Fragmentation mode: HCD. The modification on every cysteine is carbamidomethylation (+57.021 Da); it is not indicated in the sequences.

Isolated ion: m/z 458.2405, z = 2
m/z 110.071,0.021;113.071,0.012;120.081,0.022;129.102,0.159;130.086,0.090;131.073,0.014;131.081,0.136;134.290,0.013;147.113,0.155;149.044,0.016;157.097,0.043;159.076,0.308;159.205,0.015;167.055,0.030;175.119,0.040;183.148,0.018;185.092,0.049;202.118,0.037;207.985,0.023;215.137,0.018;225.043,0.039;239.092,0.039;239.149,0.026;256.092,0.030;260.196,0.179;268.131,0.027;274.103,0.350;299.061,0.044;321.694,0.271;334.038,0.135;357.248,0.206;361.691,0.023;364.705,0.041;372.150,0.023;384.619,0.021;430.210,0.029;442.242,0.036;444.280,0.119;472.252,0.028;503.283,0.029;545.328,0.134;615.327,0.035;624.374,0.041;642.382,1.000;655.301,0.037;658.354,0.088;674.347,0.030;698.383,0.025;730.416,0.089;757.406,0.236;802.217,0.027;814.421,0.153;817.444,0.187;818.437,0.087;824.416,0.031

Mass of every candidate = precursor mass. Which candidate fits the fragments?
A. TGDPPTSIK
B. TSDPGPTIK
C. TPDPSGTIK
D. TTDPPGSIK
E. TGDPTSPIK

Candidate E: TGDPTSPIK. The b and y ions that match come to 9 for A, 3 for B, 3 for C, 3 for D and 11 for E.

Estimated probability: 99%
Fragment matches:
642.382,y6
274.103,b3
159.076,b2
321.694,y6++
757.406,y7
357.248,y3
260.196,y2
129.102,y1-H2O
147.113,y1
814.421,y8
131.081,a2
545.328,y5
444.280,y4
130.086,y1-NH3
185.092,SP internal
157.097,SP-CO internal
624.374,y6-H2O
256.092,b3-H2O